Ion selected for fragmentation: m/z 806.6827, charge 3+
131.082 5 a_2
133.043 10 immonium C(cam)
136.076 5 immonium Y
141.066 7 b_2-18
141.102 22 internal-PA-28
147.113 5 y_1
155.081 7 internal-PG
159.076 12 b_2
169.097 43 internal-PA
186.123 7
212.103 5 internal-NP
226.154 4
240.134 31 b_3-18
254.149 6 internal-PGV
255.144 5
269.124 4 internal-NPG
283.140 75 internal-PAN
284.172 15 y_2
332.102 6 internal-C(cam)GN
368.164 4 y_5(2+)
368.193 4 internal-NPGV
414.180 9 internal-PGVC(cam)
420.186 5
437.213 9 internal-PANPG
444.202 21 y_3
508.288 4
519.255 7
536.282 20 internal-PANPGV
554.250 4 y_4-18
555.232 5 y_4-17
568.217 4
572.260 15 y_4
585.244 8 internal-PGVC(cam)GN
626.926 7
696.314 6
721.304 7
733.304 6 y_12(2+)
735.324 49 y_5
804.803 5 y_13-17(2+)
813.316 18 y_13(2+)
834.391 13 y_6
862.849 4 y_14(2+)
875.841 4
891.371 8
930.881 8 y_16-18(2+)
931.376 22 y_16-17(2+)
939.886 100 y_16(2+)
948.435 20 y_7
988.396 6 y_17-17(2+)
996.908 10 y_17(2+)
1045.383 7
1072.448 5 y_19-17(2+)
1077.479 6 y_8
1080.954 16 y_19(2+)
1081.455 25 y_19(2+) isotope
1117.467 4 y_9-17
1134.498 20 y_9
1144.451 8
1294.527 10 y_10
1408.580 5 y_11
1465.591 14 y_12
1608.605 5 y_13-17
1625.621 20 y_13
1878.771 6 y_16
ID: ASVPANPGVC(cam)GNC(cam)GENVYQC(cam)HK
Confidence: 99%
Modifications: carbamidomethylation on C10, carbamidomethylation on C13 and carbamidomethylation on C20; Elemental formula: C98H152N32O34S3; Monoisotopic mass: 2417.0311 Da; Explained intensity: 90%; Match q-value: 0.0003; Measured neutral mass: 2417.026 Da; Stretches of unproven order: A1-S2, P4-A5, P7-G8

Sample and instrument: The protein sample was treated with trypsin for digestion. Run on Orbitrap Exploris 480, fragmented with HCD.